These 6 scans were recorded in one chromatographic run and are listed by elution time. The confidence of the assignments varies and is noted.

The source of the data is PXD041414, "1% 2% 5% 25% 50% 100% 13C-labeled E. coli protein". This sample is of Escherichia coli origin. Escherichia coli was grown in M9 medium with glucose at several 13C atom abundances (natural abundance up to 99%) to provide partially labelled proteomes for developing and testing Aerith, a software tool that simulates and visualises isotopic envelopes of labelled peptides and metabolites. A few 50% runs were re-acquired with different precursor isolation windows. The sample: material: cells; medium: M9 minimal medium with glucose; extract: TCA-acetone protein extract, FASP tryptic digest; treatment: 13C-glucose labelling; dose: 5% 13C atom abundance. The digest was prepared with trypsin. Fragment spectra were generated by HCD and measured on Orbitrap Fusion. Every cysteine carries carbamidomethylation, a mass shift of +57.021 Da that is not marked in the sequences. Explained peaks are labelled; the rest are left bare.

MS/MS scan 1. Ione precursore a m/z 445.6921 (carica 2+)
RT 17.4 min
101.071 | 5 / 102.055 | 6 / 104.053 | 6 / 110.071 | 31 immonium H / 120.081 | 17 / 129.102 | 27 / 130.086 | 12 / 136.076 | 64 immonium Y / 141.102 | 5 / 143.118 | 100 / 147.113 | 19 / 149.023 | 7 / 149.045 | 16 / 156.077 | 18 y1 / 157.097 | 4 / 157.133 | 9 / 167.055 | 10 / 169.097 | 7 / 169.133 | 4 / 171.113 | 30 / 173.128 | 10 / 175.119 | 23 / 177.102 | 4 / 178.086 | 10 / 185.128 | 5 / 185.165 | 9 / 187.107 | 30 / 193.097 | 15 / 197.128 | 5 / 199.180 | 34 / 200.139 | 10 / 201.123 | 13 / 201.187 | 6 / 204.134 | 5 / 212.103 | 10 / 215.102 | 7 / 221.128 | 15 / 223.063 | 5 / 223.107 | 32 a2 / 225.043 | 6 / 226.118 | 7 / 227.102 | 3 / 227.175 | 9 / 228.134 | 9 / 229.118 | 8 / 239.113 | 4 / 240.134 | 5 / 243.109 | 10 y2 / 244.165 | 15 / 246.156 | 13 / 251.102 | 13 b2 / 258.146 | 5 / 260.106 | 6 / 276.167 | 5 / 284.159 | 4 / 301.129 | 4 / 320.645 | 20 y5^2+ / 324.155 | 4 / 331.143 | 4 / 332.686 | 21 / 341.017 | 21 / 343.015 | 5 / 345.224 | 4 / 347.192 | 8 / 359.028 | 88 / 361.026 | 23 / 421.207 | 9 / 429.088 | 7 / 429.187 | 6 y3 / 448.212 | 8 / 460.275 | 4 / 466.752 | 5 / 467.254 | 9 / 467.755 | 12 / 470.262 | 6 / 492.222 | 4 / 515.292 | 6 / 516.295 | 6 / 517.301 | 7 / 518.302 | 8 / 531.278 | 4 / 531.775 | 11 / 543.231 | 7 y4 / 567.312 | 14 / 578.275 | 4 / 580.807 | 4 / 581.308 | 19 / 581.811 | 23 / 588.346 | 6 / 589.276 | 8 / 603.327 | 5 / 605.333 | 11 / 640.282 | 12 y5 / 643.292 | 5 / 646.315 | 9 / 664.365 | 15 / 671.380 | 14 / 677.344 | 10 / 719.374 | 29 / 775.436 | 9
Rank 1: YSPNWSH (0.80)

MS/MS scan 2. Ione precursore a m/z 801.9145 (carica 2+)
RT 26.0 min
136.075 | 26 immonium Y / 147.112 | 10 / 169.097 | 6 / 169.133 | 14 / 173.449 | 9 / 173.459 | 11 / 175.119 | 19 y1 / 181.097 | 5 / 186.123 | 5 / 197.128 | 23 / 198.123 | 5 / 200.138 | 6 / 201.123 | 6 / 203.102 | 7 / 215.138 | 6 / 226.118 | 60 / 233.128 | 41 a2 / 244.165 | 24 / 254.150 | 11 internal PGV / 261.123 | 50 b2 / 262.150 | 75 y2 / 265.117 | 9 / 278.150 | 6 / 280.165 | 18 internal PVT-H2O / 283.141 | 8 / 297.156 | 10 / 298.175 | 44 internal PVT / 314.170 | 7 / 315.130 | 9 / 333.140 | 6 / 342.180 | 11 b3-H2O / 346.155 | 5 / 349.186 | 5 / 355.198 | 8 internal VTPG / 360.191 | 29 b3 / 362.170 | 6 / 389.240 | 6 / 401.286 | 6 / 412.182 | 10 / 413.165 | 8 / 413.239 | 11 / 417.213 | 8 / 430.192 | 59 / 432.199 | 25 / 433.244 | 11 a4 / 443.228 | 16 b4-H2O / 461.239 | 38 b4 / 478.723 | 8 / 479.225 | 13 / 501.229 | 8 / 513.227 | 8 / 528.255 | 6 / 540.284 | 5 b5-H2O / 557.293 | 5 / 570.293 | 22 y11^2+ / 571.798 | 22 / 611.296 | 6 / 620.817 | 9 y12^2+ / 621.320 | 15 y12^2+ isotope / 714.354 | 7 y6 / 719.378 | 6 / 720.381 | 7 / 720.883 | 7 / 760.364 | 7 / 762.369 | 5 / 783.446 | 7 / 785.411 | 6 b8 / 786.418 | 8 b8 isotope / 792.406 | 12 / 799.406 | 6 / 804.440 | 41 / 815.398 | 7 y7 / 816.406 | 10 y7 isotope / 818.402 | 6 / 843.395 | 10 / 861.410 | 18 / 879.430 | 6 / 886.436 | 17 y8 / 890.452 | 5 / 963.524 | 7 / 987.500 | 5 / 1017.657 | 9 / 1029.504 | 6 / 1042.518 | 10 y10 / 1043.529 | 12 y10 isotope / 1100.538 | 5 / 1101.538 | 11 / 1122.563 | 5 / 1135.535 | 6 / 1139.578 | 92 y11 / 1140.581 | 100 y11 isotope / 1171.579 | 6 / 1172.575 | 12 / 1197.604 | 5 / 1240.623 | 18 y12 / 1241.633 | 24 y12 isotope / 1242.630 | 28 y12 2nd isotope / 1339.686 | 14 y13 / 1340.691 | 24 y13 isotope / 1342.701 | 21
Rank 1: YPVTPGVATHVTDSR picked at isotope +3 (0.99)
Modified residues: none
Order not shown by the fragments: Y1-P2, G6-V7, H10-D13

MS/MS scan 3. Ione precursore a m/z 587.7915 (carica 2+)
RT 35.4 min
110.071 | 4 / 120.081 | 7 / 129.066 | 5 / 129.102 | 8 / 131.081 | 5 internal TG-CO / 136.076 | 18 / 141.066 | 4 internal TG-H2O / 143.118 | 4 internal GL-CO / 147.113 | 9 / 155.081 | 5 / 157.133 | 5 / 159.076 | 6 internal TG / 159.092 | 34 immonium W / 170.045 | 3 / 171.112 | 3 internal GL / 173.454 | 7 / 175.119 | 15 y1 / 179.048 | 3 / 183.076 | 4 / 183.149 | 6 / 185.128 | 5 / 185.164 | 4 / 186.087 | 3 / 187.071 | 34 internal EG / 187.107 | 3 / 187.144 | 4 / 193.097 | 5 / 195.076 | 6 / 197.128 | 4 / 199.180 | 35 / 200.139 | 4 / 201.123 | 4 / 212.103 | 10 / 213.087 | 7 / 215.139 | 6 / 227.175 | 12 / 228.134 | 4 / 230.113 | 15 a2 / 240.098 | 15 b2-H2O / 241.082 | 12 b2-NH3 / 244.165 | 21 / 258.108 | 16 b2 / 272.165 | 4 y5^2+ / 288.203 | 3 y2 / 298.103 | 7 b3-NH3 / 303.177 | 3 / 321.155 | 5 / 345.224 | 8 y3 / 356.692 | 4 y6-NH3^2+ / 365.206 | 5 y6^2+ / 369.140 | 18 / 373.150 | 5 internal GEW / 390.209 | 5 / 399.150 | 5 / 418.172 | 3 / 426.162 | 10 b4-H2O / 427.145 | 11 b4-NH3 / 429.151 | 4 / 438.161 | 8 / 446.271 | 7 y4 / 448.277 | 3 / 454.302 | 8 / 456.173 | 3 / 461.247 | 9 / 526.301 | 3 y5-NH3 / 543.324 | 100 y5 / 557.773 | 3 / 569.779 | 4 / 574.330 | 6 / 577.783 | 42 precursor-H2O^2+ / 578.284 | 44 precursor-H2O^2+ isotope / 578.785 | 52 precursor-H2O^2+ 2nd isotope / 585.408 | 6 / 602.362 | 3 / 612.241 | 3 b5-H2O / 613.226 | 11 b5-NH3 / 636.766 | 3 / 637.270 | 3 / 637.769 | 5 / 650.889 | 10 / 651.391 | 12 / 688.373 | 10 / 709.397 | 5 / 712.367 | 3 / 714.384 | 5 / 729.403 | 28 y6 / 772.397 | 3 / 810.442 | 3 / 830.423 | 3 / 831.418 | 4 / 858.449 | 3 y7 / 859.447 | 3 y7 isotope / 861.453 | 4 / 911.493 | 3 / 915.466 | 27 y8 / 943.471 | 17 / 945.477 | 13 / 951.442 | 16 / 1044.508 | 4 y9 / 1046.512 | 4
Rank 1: QEGEWPTGLR picked at isotope +2 (0.99)
Modified residues: none
Order not shown by the fragments: none

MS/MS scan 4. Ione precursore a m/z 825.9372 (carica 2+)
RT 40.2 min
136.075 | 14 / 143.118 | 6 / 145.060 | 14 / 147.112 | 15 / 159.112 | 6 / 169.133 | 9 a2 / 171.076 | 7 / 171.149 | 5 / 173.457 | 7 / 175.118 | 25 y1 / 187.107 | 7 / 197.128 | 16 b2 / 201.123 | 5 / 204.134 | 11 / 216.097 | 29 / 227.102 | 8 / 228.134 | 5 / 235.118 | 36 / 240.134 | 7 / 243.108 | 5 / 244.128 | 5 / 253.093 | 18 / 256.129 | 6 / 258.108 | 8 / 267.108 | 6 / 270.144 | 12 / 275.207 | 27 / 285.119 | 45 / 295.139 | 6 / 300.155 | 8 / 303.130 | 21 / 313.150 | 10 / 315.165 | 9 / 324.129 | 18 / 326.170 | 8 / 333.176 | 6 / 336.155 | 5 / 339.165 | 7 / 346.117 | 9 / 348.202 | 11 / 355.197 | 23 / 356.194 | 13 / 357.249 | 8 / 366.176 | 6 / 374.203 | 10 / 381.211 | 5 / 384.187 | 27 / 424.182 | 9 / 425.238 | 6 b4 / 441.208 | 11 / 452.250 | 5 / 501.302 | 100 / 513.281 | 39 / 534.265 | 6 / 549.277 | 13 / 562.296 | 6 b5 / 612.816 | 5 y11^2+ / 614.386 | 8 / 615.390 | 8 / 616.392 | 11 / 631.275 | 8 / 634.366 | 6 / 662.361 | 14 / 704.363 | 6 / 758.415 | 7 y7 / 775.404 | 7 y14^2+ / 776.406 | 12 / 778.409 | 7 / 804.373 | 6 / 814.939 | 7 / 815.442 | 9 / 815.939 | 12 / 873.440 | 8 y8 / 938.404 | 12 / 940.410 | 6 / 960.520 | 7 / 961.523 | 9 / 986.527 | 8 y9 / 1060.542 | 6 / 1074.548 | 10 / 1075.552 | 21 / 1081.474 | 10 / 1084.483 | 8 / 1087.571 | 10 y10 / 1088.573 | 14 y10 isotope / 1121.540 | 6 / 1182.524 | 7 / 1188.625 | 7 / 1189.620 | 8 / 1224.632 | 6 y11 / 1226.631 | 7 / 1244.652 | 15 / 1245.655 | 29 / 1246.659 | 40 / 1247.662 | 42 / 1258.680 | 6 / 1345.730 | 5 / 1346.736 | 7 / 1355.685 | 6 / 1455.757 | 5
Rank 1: VPVEHTLDAVNIADR picked at isotope +2 (0.90)
Modified residues: none
Order not shown by the fragments: V3-E4, A9-D14

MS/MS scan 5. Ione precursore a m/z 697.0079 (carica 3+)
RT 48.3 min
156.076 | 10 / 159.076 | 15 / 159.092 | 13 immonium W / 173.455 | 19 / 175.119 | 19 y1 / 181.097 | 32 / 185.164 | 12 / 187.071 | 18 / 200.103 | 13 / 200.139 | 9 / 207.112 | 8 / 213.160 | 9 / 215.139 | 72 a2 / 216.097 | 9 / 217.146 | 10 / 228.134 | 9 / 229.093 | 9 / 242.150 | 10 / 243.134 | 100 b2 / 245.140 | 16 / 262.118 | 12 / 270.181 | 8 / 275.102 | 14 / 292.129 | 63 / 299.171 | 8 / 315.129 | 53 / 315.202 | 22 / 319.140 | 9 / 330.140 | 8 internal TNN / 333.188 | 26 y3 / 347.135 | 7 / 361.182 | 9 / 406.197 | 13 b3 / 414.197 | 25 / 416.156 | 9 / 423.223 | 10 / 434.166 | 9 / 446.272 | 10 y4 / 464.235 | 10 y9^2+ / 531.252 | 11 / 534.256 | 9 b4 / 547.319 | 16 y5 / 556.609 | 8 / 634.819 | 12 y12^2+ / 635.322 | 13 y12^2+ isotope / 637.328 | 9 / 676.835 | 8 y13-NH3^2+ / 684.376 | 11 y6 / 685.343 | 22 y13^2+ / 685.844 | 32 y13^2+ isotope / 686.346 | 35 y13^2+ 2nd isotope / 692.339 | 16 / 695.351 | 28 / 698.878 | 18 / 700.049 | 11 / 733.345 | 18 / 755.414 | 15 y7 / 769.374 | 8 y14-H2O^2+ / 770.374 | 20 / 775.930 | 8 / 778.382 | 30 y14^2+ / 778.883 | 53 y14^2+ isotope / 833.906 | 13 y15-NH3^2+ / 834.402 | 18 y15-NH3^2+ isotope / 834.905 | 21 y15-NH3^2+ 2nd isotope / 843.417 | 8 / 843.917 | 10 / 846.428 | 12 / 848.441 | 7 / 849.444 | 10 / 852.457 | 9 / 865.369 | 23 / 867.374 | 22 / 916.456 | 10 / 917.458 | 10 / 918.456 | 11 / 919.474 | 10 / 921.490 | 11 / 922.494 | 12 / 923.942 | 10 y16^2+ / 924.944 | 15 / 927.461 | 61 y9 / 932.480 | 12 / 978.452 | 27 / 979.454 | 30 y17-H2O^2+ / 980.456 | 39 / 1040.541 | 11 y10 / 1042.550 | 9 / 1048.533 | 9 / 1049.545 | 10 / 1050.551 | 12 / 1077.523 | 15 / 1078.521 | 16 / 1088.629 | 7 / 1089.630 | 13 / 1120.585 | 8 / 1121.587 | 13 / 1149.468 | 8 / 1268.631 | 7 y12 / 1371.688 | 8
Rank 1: LEYQWTNNIGDAHTIGTR (0.99)
Modified residues: none
Order not shown by the fragments: L1-E2, G10-D11, G16-T17

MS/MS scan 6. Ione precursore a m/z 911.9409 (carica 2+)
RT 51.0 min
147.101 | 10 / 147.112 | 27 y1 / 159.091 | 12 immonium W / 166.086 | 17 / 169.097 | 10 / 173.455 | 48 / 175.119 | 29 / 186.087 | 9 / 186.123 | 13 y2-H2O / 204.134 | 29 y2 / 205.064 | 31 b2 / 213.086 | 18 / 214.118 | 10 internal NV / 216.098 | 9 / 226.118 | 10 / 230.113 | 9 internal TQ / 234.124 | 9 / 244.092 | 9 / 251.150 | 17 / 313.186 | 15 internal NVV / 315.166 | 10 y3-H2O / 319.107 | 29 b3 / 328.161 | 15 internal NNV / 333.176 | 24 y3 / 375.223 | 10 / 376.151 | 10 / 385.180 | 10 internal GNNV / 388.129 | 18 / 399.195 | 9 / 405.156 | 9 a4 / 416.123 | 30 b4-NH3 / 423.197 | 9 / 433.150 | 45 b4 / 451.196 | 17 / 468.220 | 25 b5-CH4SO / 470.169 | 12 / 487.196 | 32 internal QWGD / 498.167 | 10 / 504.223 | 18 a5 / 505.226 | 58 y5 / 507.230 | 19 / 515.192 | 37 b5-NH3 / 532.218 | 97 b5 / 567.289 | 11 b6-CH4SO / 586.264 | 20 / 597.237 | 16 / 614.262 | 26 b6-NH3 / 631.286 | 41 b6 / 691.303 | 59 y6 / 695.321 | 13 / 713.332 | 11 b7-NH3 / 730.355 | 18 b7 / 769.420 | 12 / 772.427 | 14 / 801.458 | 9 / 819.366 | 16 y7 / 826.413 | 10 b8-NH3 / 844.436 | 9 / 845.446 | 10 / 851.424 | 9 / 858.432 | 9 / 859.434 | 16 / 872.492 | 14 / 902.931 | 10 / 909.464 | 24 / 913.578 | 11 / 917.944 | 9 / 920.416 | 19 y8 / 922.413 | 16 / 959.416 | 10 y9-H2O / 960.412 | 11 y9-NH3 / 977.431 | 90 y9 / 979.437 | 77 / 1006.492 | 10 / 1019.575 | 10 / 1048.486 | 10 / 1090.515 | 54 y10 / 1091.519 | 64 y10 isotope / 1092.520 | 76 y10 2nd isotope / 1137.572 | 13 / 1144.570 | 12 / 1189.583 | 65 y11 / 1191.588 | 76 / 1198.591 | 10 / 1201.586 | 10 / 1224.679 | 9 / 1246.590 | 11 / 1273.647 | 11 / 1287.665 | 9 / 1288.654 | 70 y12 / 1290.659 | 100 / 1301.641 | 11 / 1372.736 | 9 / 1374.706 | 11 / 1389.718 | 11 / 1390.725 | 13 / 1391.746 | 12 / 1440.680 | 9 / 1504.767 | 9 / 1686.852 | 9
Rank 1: M(ox)GNNVVVLGTQWGDEGK picked at isotope +3 (0.99)
Modified residues: oxidation on M1
Order not shown by the fragments: M1-G2, G13-D14